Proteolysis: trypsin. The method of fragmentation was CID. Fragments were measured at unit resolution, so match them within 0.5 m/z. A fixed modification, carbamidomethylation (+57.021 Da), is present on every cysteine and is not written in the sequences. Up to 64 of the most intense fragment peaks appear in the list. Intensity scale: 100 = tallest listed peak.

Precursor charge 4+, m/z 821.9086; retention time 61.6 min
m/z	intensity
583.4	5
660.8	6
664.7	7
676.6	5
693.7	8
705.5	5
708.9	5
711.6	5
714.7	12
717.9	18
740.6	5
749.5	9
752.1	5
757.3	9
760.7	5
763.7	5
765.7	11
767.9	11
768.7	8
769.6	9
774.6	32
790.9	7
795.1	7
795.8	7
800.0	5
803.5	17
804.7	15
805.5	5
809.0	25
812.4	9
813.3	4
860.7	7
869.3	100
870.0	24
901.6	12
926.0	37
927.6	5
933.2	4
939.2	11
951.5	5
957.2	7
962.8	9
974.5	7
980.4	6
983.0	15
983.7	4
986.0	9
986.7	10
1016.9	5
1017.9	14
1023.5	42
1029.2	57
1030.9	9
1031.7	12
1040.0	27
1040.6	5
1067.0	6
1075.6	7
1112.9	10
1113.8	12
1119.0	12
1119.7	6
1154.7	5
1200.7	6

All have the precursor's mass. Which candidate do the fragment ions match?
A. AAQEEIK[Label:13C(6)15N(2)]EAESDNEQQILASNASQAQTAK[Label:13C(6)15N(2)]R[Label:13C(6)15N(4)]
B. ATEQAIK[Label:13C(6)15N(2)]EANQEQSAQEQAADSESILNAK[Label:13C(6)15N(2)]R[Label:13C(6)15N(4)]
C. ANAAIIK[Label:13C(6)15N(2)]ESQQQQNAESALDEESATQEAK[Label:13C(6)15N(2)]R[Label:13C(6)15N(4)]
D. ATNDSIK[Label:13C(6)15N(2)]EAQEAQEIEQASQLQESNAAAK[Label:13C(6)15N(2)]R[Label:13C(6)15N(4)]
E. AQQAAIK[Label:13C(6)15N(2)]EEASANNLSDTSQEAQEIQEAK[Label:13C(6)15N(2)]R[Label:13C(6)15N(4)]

The answer is E. Matching the b and y ions to the spectrum gives 3 for A, 6 for B, 2 for C, 6 for D and 20 for E.

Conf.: firm, 99%
Annotated peaks: 869.3 = y15(2+); 1029.2 = y28(3+); 926.0 = y16(2+) or b18(2+); 774.6 = b15(2+); 1040.0 = y18(2+); 809.0 = b16-H2O(2+); 717.9 = b14(2+) or y12(2+); 983.0 = y17(2+); 901.6 = y24(3+); 1119.0 = y20(2+); 986.7 = y27(3+); 1075.6 = y19(2+); 583.4 = b6; 1154.7 = y21(2+)